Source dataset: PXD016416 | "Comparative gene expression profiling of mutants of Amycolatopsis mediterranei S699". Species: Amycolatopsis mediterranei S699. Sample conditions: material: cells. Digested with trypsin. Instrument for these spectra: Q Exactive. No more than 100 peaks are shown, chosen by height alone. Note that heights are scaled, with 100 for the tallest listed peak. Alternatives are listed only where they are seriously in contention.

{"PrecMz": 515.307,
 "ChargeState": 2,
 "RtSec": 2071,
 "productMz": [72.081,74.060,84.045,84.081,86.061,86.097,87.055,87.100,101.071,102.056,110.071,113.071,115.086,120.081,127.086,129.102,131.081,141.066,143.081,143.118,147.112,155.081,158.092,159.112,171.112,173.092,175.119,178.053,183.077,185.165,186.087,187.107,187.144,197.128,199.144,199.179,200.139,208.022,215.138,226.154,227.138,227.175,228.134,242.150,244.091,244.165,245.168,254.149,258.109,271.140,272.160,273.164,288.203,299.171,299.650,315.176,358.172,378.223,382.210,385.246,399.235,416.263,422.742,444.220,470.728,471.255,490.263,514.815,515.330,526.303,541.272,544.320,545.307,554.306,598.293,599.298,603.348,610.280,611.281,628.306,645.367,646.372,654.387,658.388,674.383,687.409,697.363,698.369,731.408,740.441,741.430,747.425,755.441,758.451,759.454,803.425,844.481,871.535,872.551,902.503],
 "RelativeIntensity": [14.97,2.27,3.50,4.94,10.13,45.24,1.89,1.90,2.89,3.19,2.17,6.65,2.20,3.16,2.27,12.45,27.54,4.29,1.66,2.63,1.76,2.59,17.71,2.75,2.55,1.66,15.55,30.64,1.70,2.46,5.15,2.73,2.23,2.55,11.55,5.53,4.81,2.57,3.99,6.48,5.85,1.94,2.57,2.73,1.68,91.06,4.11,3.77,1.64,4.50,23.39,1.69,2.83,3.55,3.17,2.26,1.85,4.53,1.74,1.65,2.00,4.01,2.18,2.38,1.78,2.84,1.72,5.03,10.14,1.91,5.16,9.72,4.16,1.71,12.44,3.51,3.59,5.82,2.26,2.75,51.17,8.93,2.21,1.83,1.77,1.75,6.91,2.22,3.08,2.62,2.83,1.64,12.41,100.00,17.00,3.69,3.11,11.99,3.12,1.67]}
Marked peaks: y1 +R at 175.119; y2 +L at 288.203; y3 +Q at 416.263; y4 +Q at 544.320; y5 +T at 645.367; y6 +I at 758.451; y7 +L at 871.535; b2 +(+57.02)-TL at 272.160; b3 +I at 385.246; y1-NH3 at 158.092; y3-NH3 at 399.235; y6-H2O at 740.441; y6-NH3 at 741.430; b2-H2O at 254.149; a1 at 131.081; a2 at 244.165; internal-IT-CO at 187.144; internal-IT-H2O at 197.128; internal-LI-CO at 199.179; internal-IT at 215.138; internal-LI at 227.175; internal-QL at 242.150; internal-TQQ at 358.172; internal-ITQQ at 471.255; imm. T at 74.060; imm. Q-NH3 at 84.045; imm. L/I at 86.097; imm. Q at 101.071; imm. L/I isotope at 87.100; a2 isotope at 245.168; b2 isotope at 273.164; y5 isotope at 646.372; y6 isotope at 759.454
Putative peptide: (+57.02)-TLITQQLR
Assignment confidence: 80%
Competing matches: other 20%
Measured neutral mass: 1028.599 Da